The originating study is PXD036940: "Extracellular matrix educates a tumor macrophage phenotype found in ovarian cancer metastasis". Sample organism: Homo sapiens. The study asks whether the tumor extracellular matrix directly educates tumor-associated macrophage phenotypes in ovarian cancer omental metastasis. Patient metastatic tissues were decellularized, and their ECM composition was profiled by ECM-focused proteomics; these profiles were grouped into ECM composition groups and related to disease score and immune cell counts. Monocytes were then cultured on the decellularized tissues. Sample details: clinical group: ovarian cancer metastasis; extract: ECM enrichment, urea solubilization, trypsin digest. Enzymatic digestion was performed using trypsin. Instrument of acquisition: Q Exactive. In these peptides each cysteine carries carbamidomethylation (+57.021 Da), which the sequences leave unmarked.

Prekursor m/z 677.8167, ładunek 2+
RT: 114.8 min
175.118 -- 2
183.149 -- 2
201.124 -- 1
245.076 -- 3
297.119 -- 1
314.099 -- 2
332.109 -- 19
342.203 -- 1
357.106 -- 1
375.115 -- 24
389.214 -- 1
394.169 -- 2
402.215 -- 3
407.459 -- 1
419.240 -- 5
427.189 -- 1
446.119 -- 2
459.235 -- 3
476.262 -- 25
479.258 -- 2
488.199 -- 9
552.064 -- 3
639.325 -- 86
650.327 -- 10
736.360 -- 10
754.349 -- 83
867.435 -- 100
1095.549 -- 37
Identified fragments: [(867.435, "y7"), (639.325, "y5"), (754.349, "y6"), (1095.549, "y9"), (476.262, "y4"), (375.115, "b3"), (488.199, "b4"), (419.240, "y3"), (459.235, "y4-NH3"), (245.076, "internal ED"), (402.215, "y3-NH3"), (175.118, "y1"), (342.203, "internal DLL"), (357.106, "b3-H2O")]
Plausible peptides:
#1 (+43.01)-SEDLLDYGPFR: medium
Neutral mass: 1353.619 Da